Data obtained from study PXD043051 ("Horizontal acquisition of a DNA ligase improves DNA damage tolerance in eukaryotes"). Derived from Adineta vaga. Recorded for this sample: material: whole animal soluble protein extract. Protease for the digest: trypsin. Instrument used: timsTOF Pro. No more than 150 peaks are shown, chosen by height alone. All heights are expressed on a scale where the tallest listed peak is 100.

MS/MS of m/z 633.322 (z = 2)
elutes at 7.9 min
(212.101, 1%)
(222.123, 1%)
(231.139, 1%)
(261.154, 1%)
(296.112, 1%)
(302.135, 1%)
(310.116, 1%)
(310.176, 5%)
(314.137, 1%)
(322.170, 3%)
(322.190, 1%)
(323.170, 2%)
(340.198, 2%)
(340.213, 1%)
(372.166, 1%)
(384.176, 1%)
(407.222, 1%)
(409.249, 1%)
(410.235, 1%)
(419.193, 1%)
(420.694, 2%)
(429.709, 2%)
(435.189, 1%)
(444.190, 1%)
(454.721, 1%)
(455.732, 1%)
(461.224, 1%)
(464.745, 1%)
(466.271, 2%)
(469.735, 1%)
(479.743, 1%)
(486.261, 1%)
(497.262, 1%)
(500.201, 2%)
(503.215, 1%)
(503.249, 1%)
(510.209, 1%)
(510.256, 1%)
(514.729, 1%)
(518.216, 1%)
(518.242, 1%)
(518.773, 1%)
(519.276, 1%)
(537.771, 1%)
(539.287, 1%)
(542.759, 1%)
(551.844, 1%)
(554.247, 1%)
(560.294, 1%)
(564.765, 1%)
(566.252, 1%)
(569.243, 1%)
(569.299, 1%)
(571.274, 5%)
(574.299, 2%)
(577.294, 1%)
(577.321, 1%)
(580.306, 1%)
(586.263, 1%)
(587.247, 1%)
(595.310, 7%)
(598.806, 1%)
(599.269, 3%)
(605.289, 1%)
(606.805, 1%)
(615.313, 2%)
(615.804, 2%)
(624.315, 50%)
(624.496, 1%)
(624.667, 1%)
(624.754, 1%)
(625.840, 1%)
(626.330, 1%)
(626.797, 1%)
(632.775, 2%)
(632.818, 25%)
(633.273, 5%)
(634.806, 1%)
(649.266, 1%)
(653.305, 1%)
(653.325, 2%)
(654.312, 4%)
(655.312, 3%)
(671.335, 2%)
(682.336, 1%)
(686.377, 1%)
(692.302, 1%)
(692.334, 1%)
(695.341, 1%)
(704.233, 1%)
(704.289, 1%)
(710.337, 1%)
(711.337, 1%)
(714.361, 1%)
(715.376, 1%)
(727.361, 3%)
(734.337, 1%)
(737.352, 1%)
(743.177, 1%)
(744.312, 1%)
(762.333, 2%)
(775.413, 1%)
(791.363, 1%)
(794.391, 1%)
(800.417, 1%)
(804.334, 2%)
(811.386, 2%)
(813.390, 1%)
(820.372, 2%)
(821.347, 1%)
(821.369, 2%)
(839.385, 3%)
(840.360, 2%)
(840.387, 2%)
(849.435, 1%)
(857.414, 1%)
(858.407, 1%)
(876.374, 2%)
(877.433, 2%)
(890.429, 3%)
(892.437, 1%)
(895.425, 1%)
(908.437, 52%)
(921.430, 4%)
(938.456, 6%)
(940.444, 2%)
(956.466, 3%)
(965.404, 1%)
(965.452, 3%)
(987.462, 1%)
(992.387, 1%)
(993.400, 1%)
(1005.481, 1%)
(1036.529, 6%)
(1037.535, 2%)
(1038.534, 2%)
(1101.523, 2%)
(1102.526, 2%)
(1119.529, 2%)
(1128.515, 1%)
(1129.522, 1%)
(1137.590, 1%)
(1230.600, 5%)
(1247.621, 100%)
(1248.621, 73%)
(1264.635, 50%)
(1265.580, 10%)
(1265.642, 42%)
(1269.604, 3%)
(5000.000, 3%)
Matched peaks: 310.176 [y2 +YK], 409.249 [y3 +V], 466.271 [y4 +G], 595.310 [y5 +E], 710.337 [y6 +D], 811.386 [y7 +T], 908.437 [y8 +P], 454.721 [y8^2], 1036.529 [y9 +K], 518.773 [y9^2], 1137.590 [y10 +T], 569.299 [y10^2], 671.335 [b6], 857.414 [b8 +EG], 956.466 [b9 +V], 1119.529 [b10 +Y], 577.294 [y5-H2O], 692.334 [y6-H2O], 890.429 [y8-H2O], 510.256 [y9-NH3^2], 560.294 [y10-H2O^2], 212.101 [b2-H2O], 340.198 [b3-H2O], 539.287 [b5-NH3], 653.325 [b6-H2O], 654.312 [b6-NH3], 839.385 [b8-H2O], 840.360 [b8-NH3], 420.694 [b8-NH3^2], 938.456 [b9-H2O], 469.735 [b9-H2O^2], 1101.523 [b10-H2O], 624.315 [precursor-H2O^2], 1265.642 [precursor], 314.137 [internal-PTD], 500.201 [internal-PTDEG], 599.269 [internal-PTDEGV], 519.276 [y9^2 isotope], 655.312 [b6-NH3 isotope], 711.337 [y6 isotope], 840.387 [b8-H2O isotope], 1037.535 [y9 isotope], 1038.534 [y9 2nd isotope], 1102.526 [b10-H2O isotope]
ID: QTKPTDEGVYK
Reliability: very high, 99%
Modified residues: none; Theoretical neutral mass: 1264.6299 Da; Cleavages seen: 10 of 10; Precursor neutral mass: 1264.629 Da; Order taken from the database: none